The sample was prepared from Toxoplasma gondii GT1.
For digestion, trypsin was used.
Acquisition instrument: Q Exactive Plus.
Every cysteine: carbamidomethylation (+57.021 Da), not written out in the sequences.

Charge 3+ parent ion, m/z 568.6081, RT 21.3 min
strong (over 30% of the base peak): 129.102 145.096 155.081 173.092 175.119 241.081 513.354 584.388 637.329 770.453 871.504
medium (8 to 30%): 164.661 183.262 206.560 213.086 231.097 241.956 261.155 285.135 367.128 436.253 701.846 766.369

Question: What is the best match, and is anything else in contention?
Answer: ATEEGSEETGEAPLKR (99%)

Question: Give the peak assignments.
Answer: 145.096: a2, 155.081: b2-H2O, 173.092: b2, 175.119: y1, 213.086: internal-TE-H2O, 231.097: internal-TE, 436.253: y8^2, 513.354: y4, 584.388: y5, 637.329: y12^2, 701.846: y13^2, 766.369: y14^2, 770.453: y7, 871.504: y8